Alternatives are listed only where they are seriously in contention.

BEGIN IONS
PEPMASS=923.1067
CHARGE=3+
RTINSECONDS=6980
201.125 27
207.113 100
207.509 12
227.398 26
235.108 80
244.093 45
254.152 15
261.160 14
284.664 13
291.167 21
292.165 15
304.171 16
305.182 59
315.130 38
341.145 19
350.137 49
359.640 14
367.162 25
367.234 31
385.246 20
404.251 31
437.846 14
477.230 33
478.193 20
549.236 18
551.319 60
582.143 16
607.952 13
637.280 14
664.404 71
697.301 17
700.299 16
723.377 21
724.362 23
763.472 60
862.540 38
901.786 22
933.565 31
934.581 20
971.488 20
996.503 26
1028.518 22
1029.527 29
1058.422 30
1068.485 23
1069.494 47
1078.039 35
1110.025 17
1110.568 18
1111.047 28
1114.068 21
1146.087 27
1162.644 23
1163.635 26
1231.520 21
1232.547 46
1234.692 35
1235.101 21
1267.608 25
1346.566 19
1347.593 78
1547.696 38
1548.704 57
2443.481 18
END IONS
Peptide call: YADQAYDFM(+15.99)RDAAANDAVVLFVGTK 99%
Chemical formula: C123H183N31O40S
Theoretical neutral mass: 2766.2959 Da
Matched intensity: 35%
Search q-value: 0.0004
Protein: Small ribosomal subunit protein uS2 (rpsB, Q04HW3)
Location: 49-73
Precursor neutral mass: 2766.298 Da
Order not shown by the fragments: Y1-A2, D7-A14, N15-A17, G23-K25
Explained peaks: 305.182: y3; 404.251: y4; 551.319: y5; 664.404: y6; 763.472: y7; 862.540: y8; 1162.644: y11; 1028.518: y19++; 235.108: b2; 350.137: b3; 478.193: b4; 549.236: b5; 207.113: a2; 315.130: internal ADQ

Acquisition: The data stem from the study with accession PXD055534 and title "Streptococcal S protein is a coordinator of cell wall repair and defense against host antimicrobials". Origin (species): Streptococcus pneumoniae D39. The study examines how the conserved streptococcal S protein (Ess) coordinates cell wall repair and modification in Streptococcus pneumoniae. Proteins interacting with the S protein were identified by GFP-Trap pull-down of a GFP-Ess fusion strain compared with a strain expressing GFP alone as a negative control, followed by LC-MS/MS. Conditions of this sample: strain: D39; material: cell lysate; medium: C+Y medium; time: exponential phase (OD600 0.2); extract: GFP-Trap pull-down. Proteolytic enzyme: trypsin. Measurements were performed with Orbitrap Exploris 480 as the instrument.